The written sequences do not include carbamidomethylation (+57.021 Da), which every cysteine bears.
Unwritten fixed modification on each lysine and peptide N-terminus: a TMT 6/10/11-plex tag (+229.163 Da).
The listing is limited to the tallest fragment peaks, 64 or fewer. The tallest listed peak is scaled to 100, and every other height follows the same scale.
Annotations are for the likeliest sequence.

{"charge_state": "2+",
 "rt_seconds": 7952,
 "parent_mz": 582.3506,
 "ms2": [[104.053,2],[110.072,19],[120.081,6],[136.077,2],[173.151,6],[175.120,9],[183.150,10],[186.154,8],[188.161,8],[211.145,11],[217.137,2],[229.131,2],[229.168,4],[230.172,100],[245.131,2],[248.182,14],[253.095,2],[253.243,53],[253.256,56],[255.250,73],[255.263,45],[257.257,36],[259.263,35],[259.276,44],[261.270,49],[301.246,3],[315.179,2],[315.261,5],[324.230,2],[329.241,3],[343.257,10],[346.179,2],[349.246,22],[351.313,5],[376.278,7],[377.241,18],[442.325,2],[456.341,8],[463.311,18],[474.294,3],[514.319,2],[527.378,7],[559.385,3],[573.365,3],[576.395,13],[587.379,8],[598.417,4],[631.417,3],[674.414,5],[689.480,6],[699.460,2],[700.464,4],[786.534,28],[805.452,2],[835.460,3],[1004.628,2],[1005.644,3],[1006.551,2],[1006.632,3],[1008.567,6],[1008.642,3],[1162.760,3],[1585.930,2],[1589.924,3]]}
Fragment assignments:
* 104.05 = Imm-M
* 175.12 = y1
* 229.13 = y2-NH3
* 230.17 = cleaved tag
* 301.25 = a1
* 329.24 = b1
* 442.33 = b2
* 573.37 = b3
* 674.41 = b4
* 805.45 = b5
* 835.46 = y7
Peptide: VLMTMIAR - 0.90
Formula: C48[13C]4H95N12[15N]O12S2
Calculated monoisotopic mass: 1162.6769 Da
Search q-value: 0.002
Measured neutral mass: 1162.687 Da
Residues the ladder does not order: I6-A7

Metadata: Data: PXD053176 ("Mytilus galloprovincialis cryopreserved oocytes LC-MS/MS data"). Sample species: Mytilus galloprovincialis. The sample: material: oocytes; multiplexed conditions: seawater control, DMSO 1.5 M, ethylene glycol 1.5 M, each cryoprotectant with flash freezing or monitored slow freezing; fraction: 8. Peptides were produced with trypsin as the protease. These spectra were measured on LTQ Orbitrap Elite.